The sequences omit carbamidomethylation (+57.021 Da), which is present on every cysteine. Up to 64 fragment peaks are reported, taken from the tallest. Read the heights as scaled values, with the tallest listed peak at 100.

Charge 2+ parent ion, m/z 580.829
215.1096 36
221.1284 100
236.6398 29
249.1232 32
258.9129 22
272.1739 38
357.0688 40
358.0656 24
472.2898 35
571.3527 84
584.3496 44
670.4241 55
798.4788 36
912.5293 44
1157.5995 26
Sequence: TFNQVVK[+72.0211]PR
Chance of being right: 90%
Next best: none
Chemical formula: C52H85N15O15
Calculated monoisotopic mass: 1159.6350 Da
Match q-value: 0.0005
Organism: Homo sapiens
Precursor neutral mass: 1159.643 Da
Marked peaks: 221.13: a2, 571.35: y4, 670.42: y5, 912.53: y7, 272.17: y2, 798.48: y6, 472.29: y3, 249.12: b2

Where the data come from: This sample is of Homo sapiens origin. Recorded for this sample: strain: HepG2; material: cells; health: hepatoblastoma; genotype: wild type; extract: lysine lactylation peptide enrichment (pan anti-Kla). Digestion was done with trypsin. These are HCD spectra acquired on Q Exactive HF.